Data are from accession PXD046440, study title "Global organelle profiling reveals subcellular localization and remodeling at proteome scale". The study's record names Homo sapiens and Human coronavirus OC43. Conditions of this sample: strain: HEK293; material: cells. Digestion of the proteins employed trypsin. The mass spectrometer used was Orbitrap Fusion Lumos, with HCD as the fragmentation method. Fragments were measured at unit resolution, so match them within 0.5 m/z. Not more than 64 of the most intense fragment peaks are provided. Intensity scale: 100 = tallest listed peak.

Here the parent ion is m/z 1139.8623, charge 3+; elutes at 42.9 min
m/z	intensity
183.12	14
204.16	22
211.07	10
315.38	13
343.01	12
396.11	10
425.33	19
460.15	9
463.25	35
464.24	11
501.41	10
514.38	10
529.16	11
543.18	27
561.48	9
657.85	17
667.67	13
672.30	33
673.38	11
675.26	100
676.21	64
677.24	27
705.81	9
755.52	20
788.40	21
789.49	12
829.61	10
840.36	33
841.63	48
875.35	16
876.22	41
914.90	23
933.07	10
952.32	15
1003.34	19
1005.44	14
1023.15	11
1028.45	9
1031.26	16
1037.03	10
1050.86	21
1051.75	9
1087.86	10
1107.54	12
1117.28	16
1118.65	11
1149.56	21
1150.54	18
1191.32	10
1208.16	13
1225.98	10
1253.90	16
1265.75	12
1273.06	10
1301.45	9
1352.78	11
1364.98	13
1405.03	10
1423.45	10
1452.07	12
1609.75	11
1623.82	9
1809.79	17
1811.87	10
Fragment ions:
463.25  y4
464.24  y4 iso1
543.18  b5
672.30  b6
673.38  b6 iso1
675.26  y6
755.52  b15²⁺
788.40  y7
789.49  y7 iso1
840.36  b8
875.35  y8
1003.34  y9
1005.44  y18²⁺
1028.45  b20²⁺
1149.56  b11
1150.54  b11 iso1
1208.16  b23²⁺
1809.79  y16
Plausible peptides: {"KGEEVEPAPIVDSGTVSDQ(+0.98)DSC(+57.02)LQSLPDC(+57.02)GVK": "25%", "KGEEVEPAPIVDSGTVSDQDSC(+57.02)LQSLPDC(+57.02)GVK isolated at M+1": "20%", "KGEEVEPAPIVDSGTVSDQDSC(+57.02)LQ(+0.98)SLPDC(+57.02)GVK": "15%"}
Measured neutral mass: 3416.565 Da